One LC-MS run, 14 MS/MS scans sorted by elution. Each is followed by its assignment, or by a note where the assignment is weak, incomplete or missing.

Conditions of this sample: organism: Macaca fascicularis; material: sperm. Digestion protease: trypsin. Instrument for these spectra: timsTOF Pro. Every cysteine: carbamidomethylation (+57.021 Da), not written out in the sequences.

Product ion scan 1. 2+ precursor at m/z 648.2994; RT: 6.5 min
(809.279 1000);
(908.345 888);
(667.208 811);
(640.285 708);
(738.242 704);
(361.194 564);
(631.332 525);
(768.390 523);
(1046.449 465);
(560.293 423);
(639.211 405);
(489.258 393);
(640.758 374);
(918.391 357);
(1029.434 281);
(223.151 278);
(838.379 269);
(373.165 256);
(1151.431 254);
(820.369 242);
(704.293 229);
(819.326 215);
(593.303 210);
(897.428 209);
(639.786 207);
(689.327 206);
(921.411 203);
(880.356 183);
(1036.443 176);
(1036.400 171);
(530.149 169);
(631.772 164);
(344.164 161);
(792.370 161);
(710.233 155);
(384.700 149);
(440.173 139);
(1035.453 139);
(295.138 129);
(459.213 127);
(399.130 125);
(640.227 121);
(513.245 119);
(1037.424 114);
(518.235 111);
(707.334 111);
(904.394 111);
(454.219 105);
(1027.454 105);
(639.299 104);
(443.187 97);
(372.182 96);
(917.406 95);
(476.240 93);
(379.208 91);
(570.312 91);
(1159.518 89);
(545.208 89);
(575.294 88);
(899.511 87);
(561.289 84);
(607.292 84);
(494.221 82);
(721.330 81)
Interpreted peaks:
476.24 y4
607.29 y5 +M
721.33 y7 +GG
917.41 y9 +VD[Dehydrated]
459.21 y9²⁺
379.21 b3 +HLQ
575.29 b5 +VD[Dehydrated]
689.33 b7 +GG
820.37 b8 +M
921.41 b9 +T
1035.45 b10 +N
518.24 b10²⁺
704.29 y7-NH3
1027.45 y10-H2O
361.19 b3-H2O
904.39 b9-NH3
223.15 a2
639.30 p-H2O²⁺
639.79 p-NH3²⁺
Peptide: HLQVD[Dehydrated]GGMTNNK (confidence 55%); alternatively HLQVDGGMT[Dehydrated]NNK (confidence 25%)

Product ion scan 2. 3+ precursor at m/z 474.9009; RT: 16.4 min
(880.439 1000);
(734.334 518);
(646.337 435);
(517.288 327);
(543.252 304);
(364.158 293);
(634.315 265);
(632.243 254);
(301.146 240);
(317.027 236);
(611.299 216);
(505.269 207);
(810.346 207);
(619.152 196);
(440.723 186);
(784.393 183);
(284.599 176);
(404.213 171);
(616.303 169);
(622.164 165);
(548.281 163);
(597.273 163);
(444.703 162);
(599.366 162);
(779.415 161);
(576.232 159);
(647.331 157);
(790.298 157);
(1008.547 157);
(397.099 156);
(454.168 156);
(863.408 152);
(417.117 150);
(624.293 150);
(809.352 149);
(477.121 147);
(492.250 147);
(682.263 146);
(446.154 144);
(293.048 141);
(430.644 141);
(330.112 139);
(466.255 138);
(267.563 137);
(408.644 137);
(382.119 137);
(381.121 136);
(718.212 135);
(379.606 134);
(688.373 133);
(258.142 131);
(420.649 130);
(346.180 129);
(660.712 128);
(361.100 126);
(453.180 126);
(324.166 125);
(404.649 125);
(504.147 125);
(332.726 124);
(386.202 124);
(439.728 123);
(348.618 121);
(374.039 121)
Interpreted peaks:
404.21 y3 +QEK
517.29 y4 +I
646.34 y5 +E
880.44 y7 +PH
440.72 y7²⁺
1008.55 y8 +K
543.25 b5
258.14 y2-H2O
386.20 y3-H2O
863.41 y7-NH3
444.70 b8-H2O²⁺
364.16 internal-PHE
492.25 internal-KPHE
Peptide: PDAMKPHEIQEK (confidence 45%)

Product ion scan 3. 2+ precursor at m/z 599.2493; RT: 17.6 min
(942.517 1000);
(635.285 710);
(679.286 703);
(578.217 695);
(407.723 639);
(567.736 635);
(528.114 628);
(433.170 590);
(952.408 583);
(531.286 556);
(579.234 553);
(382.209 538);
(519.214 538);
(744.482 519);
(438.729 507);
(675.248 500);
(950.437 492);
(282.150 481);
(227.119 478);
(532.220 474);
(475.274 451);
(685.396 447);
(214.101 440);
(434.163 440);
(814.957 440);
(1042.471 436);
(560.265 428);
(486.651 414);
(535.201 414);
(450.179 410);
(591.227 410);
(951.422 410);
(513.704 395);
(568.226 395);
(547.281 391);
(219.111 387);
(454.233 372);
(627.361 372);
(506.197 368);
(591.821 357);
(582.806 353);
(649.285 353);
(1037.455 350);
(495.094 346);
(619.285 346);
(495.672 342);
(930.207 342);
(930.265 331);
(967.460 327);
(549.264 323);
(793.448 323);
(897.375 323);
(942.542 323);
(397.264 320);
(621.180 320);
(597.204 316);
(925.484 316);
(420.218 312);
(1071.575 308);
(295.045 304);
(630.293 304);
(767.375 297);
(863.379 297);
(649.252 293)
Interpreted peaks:
450.18 y3 +YMH
679.29 y5 +TQ
950.44 y8 +SLA
Peptide: CSSLATQYMH (confidence 65%)

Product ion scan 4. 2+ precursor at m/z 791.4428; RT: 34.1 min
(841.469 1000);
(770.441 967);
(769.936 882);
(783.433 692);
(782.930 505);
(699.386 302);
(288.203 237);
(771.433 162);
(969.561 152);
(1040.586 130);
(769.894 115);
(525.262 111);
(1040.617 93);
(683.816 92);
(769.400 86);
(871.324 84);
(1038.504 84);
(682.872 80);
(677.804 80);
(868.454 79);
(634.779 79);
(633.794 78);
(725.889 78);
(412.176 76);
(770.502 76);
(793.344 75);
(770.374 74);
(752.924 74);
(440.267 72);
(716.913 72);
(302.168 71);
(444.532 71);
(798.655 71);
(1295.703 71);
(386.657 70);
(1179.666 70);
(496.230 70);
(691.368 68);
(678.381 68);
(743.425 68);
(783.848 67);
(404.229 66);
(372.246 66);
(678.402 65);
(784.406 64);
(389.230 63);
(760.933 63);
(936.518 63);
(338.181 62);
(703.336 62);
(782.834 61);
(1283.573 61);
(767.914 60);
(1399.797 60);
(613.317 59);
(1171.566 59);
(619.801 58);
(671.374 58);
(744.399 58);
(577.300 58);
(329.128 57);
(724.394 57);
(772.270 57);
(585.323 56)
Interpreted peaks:
288.20 y2 +LR
841.47 y7
969.56 y8 +K
1040.62 y9 +A
699.39 y12²⁺ +GEK[Carbamyl]
613.32 b6
1179.67 b11
525.26 b5-NH3
724.39 b7-NH3
782.93 p-NH3²⁺
783.43 p-NH3²⁺ isotope
Peptide: ALGEK[Carbamyl]AKPVLEDLR (confidence 40%)

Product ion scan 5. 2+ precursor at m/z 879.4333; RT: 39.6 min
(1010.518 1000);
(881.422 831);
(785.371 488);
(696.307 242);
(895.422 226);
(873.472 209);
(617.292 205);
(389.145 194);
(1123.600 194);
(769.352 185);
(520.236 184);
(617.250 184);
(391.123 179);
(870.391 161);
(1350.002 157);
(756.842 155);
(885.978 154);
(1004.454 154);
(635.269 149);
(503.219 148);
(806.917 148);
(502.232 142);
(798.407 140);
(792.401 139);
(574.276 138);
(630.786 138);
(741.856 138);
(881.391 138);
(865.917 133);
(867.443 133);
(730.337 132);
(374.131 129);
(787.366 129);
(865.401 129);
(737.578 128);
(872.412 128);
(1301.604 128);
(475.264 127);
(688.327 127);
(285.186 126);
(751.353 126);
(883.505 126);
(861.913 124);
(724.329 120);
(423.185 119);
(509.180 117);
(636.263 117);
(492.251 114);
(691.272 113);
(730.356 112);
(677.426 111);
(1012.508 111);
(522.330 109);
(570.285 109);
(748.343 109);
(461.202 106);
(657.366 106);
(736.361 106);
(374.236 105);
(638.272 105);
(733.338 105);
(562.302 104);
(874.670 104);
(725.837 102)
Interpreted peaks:
688.33 y6
785.37 y7 +P
1010.52 y9 +PK
1123.60 y10 +L
562.30 y10²⁺
792.40 y14²⁺
520.24 b5
635.27 b6 +D
748.34 b7 +L
741.86 b14²⁺
389.15 b4-H2O
502.23 b5-H2O
617.25 b6-H2O
730.34 b7-H2O
733.34 b14-NH3²⁺
461.20 internal-TMLD
Peptide: SSTMLDLPKPPAEDTR (confidence 90%)
PTMs: none; Chemical formula: C74H124N20O27S; Stretches of unproven order: T3-L5, P8-K9, P11-D14, T15-R16

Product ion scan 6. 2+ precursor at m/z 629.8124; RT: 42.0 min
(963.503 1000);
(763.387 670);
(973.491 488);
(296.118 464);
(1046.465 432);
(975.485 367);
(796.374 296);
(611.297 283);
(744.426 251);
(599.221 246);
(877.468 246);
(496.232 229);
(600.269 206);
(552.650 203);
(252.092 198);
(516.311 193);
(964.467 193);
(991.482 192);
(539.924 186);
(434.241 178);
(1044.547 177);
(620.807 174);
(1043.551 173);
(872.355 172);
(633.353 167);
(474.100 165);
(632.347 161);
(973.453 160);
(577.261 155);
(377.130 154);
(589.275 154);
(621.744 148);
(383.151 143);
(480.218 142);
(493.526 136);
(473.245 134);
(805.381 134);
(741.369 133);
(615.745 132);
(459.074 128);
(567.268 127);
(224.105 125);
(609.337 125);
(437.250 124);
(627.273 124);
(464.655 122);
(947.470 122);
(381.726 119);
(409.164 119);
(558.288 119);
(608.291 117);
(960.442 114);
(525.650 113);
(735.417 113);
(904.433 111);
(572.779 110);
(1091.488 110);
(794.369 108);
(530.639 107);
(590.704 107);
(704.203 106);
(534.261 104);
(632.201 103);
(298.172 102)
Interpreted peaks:
632.35 y6
763.39 y7 +M
963.50 y9 +SI
296.12 b3 +T[Dehydrated]DP
383.15 b4 +S
496.23 b5 +I
627.27 b6 +M
872.36 b9 +GGM
473.25 y9-H2O²⁺
620.81 p-H2O²⁺
298.17 internal-PSI
Peptide: T[Dehydrated]DPSIMGGMIVR (confidence 25%); alternatively TD[Dehydrated]PSIMGGMIVR (confidence 15%)

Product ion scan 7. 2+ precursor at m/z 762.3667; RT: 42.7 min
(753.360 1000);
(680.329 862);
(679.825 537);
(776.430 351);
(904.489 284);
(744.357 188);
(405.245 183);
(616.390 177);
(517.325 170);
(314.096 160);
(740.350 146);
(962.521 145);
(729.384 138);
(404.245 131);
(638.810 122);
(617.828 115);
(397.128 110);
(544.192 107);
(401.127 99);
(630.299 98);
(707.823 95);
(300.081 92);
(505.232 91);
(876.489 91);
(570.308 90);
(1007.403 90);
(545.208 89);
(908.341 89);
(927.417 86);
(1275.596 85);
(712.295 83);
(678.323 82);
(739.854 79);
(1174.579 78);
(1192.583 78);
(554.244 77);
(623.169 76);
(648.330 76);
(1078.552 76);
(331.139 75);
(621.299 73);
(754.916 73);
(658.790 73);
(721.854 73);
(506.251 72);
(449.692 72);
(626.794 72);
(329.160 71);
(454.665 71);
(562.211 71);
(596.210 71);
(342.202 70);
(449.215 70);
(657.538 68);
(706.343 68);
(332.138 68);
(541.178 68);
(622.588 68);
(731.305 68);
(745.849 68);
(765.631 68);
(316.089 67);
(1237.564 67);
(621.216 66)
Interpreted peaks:
404.25 y4
517.33 y5 +L
616.39 y6 +V
776.43 y7 +C
962.52 y9 +SV
1192.58 y11 +DD
1275.60 y12 +T[Dehydrated]
562.21 b5
908.34 b8 +SVC
1007.40 b9 +V
1174.58 y11-H2O
679.83 y13-H2O²⁺
680.33 y13-NH3²⁺
544.19 b5-H2O
753.36 p-H2O²⁺
314.10 internal-T[Dehydrated]DD
401.13 internal-T[Dehydrated]DDS
Peptide: FTT[Dehydrated]DDSVCVLGISK (confidence 20%); alternatively FT[Dehydrated]TDDSVCVLGISK (confidence 10%); alternatively FTTD[Dehydrated]DSVCVLGISK (confidence 5%)

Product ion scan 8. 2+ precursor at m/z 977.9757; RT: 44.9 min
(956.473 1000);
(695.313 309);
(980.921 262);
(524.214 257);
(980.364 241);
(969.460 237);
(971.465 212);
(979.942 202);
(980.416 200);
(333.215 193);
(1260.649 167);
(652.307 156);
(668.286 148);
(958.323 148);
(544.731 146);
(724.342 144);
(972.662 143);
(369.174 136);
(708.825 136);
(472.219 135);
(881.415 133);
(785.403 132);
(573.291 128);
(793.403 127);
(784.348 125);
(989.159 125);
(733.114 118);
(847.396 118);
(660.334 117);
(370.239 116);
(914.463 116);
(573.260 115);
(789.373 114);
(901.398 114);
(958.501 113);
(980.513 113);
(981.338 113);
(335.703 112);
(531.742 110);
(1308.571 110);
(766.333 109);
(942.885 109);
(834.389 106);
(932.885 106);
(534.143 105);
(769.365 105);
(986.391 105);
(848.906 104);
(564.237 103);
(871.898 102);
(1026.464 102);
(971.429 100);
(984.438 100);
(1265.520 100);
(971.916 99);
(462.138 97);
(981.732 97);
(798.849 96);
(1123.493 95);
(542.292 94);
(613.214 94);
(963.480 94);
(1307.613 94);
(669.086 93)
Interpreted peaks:
1260.65 y11
524.21 b5
695.31 b6 +K[Carbamyl]
1123.49 b10
1307.61 b12 +AI
784.35 b14²⁺ +ME
370.24 y3-H2O
969.46 p-NH3²⁺
Peptide: SGNQHK[Carbamyl]AEVEAIMEQLK (confidence 40%)

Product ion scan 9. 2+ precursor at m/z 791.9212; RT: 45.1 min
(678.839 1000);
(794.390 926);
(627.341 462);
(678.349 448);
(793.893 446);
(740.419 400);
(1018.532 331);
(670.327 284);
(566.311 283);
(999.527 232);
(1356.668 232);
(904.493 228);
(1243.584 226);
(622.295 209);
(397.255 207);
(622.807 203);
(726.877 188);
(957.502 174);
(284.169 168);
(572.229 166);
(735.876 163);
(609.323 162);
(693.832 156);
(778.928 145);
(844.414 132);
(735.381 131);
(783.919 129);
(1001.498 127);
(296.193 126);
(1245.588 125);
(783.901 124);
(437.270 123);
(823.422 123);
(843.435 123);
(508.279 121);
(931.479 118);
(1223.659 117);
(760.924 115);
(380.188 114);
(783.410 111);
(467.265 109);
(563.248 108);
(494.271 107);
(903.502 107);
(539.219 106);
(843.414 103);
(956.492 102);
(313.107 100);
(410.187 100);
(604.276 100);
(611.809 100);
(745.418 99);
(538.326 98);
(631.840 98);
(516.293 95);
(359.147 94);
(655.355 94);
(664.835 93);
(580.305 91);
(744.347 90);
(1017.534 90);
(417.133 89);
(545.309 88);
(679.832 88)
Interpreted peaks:
284.17 y2 +HK
397.26 y3 +L
627.34 y5 +TE
740.42 y6 +L
903.50 y7 +Y
1017.53 y8 +N
1243.58 y10 +N[Ammonia-loss]E
622.30 y10²⁺
1356.67 y11 +L
678.84 y11²⁺
735.38 y12²⁺ +I
437.27 b4
566.31 b5 +E
843.44 b7 +NY
956.49 b8 +L
508.28 y4-H2O
609.32 y5-H2O
999.53 y8-H2O
670.33 y11-NH3²⁺
726.88 y12-NH3²⁺
783.41 p-NH3²⁺
380.19 internal-ELH
735.88 y12²⁺ isotope
783.92 p-NH3²⁺ isotope
Peptide: LILN[Ammonia-loss]ENYLTELHK (confidence 70%)

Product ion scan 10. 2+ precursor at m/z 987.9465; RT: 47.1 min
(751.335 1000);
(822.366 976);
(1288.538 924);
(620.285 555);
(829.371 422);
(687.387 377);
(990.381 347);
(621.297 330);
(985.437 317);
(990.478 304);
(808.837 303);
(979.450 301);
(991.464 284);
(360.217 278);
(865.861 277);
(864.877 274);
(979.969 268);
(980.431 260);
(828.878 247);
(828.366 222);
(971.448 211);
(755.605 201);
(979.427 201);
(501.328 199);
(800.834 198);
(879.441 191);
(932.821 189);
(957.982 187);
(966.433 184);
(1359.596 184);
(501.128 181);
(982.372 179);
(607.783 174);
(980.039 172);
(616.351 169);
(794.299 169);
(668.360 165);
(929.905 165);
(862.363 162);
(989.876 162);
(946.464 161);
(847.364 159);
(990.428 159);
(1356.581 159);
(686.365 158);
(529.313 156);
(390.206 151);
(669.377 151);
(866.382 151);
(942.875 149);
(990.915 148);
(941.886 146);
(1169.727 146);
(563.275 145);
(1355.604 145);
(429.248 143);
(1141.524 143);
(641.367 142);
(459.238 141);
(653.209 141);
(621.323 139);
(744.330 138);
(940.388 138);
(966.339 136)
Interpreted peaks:
563.28 y5
620.29 y6 +G
751.34 y7 +M
822.37 y8 +A
985.44 y9 +Y
864.88 y15²⁺
990.48 b8
1355.60 b11 +YAM
929.91 y16-NH3²⁺
979.45 p-NH3²⁺
Peptide: VFICENNLYAMGTSAER (confidence 80%)

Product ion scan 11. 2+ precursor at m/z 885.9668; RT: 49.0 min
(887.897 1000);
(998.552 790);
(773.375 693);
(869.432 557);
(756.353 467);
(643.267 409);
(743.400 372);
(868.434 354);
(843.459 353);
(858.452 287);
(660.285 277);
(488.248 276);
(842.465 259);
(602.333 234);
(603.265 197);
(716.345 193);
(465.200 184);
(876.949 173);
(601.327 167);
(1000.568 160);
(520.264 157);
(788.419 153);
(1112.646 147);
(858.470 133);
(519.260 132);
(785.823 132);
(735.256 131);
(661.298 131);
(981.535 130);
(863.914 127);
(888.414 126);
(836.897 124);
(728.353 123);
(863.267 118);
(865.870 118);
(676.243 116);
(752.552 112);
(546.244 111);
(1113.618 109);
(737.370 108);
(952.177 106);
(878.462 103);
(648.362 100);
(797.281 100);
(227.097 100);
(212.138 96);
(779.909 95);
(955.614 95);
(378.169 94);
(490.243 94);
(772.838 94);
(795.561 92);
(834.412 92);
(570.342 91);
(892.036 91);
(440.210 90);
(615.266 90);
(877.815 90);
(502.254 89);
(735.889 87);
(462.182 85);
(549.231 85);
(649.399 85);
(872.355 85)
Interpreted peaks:
520.26 y6
788.42 y8 +PK[Carbamyl]
998.55 y10 +LP
743.40 y14²⁺
660.29 b6
773.38 b7 +I
502.25 y6-H2O
981.54 y10-NH3
643.27 b6-NH3
756.35 b7-NH3
869.43 b8-NH3
488.25 internal-PYNI
601.33 internal-PYNIL
Peptide: GLDPYNILPPK[Carbamyl]GASGTK (confidence 30%); alternatively GLDPYNILPPKGASGTK[Carbamyl] (confidence 10%)

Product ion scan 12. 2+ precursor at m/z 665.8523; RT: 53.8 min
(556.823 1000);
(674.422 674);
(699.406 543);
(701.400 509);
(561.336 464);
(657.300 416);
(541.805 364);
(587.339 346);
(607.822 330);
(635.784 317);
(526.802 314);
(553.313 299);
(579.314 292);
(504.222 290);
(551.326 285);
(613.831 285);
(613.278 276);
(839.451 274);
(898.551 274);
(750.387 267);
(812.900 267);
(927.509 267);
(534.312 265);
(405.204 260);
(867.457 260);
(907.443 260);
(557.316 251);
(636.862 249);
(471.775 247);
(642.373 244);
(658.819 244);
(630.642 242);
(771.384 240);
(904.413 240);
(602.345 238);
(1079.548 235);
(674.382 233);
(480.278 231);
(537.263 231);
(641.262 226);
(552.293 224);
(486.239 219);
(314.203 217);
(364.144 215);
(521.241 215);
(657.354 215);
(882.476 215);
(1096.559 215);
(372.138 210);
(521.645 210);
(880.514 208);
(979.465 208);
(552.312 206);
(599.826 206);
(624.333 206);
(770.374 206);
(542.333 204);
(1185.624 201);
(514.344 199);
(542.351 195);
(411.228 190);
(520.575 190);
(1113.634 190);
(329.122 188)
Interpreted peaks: no assignments
Peptide: unknown

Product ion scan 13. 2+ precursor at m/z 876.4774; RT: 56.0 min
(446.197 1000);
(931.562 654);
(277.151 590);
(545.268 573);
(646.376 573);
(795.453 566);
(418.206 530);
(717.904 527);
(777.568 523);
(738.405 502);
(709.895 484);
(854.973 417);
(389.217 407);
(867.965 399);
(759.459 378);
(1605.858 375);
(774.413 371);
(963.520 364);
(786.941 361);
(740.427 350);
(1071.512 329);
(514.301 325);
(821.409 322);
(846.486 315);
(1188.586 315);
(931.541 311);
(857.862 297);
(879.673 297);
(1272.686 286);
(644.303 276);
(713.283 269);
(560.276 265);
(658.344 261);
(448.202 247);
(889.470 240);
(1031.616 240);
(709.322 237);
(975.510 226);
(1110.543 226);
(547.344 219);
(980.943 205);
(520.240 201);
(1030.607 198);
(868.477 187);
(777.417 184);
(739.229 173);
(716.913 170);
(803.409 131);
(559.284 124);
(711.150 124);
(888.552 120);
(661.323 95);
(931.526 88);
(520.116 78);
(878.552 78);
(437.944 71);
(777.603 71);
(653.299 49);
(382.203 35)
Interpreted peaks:
646.38 y5
759.46 y6 +I
931.56 y8 +TA
1030.61 y9 +V
709.90 y12²⁺ +PQY
738.41 y13²⁺ +G
277.15 b2 +YL
559.28 b5 +GPQ
821.41 b7 +YV
1605.86 b14
803.41 b7-H2O
975.51 b9-H2O
867.97 p-NH3²⁺
446.20 internal-GPQY
1031.62 y9 isotope
Peptide: YLGPQYVTAITNLK[Carbamyl]K (confidence 80%); alternatively YLGPQYVTAITNLKK[Carbamyl] (confidence 5%)

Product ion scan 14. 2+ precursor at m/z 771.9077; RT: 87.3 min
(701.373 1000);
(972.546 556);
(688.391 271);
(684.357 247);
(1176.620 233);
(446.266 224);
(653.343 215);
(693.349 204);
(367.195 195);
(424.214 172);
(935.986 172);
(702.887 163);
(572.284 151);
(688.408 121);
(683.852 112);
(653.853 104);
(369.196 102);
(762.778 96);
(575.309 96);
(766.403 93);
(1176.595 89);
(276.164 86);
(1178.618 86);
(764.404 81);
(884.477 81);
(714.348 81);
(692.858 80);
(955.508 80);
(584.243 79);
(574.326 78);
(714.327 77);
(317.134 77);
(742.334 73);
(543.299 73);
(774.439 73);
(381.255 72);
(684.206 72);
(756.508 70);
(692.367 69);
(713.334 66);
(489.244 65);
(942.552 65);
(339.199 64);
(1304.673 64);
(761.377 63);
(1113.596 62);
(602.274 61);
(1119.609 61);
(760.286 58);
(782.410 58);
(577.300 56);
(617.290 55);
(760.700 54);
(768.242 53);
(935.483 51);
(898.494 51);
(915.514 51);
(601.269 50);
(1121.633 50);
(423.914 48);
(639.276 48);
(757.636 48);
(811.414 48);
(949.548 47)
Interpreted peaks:
276.16 y2 +TR
446.27 y4 +GL
575.31 y5 +E
688.39 y6 +L
915.51 y8 +NL
972.55 y9 +G
1119.61 y10 +F
1176.62 y11 +G
1304.67 y12 +Q
701.37 y13²⁺ +P
367.20 b3 +[Formyl]-IPQ
424.21 b4 +G
742.33 b7 +FGN
898.49 y8-NH3
955.51 y9-NH3
692.37 y13-H2O²⁺
692.86 y13-NH3²⁺
339.20 a3
714.35 a7
601.27 internal-PQGFGN
Peptide: [Formyl]-IPQGFGNLLEGLTR (confidence 90%)
PTMs: formylation on the N-terminus; Chemical formula: C69H111N19O21; Stretches of unproven order: G11-L12, T13-R14